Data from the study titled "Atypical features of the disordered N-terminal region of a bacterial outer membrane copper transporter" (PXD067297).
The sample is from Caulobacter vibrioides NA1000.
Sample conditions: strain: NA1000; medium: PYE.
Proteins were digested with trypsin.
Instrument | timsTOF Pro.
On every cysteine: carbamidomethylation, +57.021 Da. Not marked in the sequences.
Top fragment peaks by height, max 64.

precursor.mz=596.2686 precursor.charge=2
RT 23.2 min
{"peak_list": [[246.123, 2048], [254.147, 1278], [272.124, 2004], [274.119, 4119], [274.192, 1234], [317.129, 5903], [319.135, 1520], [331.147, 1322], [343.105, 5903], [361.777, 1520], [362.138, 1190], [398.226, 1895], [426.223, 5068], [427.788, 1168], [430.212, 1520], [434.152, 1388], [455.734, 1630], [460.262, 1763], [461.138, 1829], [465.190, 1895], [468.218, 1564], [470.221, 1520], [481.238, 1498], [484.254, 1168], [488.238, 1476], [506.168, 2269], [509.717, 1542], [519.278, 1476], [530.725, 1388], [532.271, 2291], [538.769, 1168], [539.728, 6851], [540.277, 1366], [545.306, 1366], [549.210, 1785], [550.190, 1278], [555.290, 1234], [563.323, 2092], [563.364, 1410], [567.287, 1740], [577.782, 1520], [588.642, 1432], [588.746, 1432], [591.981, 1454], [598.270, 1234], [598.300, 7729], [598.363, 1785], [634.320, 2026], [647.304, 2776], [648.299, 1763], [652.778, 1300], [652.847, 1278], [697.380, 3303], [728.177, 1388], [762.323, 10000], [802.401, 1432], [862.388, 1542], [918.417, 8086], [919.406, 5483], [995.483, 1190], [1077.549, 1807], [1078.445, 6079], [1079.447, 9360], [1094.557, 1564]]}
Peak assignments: 532.27 is y4; 647.30 is y5; 762.32 is y6; 918.42 is y8; 1078.45 is y9; 539.73 is y9++; 274.12 is b2; 331.15 is b3; 430.21 is b4; 530.73 is y9-H2O++; 246.12 is a2; 272.12 is int. GVD; 317.13 is int. CGV
Proposed peptides:
* ICGVDDEDLR | 99%
Modified residues: only the fixed ones | Elemental formula: C47H78N14O20S | Precursor mass error: -0.9 ppm | Cleavages seen: 6 of 9 | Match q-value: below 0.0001 | Protein match: RNA polymerase sigma-54 factor (rpoN, Q03408) | Species: Caulobacter vibrioides | Measured neutral mass: 1190.523 Da